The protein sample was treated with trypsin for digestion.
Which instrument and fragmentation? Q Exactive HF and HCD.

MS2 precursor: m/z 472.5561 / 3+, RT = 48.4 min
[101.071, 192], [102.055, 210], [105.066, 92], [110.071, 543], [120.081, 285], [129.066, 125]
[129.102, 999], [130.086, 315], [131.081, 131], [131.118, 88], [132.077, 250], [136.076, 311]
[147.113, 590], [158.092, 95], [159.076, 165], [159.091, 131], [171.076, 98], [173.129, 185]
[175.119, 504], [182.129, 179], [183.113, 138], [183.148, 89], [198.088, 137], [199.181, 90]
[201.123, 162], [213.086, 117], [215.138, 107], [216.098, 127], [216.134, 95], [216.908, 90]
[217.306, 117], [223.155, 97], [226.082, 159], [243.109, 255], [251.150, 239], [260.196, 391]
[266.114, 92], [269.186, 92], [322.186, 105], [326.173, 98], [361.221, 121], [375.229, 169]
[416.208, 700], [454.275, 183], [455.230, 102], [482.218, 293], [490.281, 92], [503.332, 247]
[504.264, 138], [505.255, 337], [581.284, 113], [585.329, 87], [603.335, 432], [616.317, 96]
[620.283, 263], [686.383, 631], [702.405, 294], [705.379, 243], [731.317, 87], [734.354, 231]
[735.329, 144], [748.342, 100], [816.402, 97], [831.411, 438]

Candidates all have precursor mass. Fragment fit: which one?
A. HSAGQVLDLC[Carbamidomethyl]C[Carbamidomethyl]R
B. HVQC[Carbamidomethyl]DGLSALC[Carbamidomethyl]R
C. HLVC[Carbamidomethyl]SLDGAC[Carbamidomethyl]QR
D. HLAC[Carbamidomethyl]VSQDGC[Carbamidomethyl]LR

Which one? D, HLAC[Carbamidomethyl]VSQDGC[Carbamidomethyl]LR. A count of matched b and y ions gives 1 for A, 1 for B, 2 for C and 8 for D.

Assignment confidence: confident
Interpreted peaks: 175.119 y1, 505.255 y4, 620.283 y5, 748.342 y6, 251.150 b2, 322.186 b3, 482.218 b4, 581.284 b5, 158.092 y1-NH3, 731.317 y6-NH3, 223.155 a2, 101.071 imm. Q, 110.071 imm. H